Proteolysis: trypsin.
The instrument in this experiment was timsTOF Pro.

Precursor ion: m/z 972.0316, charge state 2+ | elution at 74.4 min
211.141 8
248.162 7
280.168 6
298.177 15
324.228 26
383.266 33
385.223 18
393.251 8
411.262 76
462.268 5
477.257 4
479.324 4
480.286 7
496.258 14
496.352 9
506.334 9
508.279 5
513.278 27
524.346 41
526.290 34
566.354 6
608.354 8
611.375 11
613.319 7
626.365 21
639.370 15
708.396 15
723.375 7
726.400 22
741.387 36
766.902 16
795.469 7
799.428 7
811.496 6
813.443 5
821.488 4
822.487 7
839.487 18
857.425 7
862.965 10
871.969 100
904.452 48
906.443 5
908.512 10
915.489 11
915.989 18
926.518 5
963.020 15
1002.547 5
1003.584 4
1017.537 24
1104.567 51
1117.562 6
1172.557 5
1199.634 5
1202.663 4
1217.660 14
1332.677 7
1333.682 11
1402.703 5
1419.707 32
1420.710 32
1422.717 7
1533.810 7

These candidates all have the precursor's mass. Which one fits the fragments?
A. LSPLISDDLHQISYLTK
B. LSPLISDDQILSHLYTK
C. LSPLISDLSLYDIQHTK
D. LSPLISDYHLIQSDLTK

C: LSPLISDLSLYDIQHTK.

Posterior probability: 0.99
Peak identities: 248.162 -> y2 | 385.223 -> y3 | 513.278 -> y4 | 626.365 -> y5 | 741.387 -> y6 | 904.452 -> y7 | 1017.537 -> y8 | 1104.567 -> y9 | 1217.660 -> y10 | 1332.677 -> y11 | 1419.707 -> y12 | 766.902 -> y13^2 | 871.969 -> y15^2 | 915.489 -> y16^2 | 298.177 -> b3 | 411.262 -> b4 | 524.346 -> b5 | 611.375 -> b6 | 726.400 -> b7 | 839.487 -> b8 | 926.518 -> b9 | 1202.663 -> b11 | 496.258 -> y4-NH3 | 608.354 -> y5-H2O | 723.375 -> y6-H2O | 1199.634 -> y10-H2O | 1402.703 -> y12-NH3 | 862.965 -> y15-H2O^2 | 280.168 -> b3-H2O | 393.251 -> b4-H2O | 506.334 -> b5-H2O | 708.396 -> b7-H2O | 821.488 -> b8-H2O | 908.512 -> b9-H2O | 383.266 -> a4 | 496.352 -> a5 | 811.496 -> a8 | 963.020 -> precursor-H2O^2 | 324.228 -> internal PLI | 526.290 -> internal PLISD | 639.370 -> internal PLISDL | 915.989 -> y16^2 isotope | 1333.682 -> y11 isotope | 1420.710 -> y12 isotope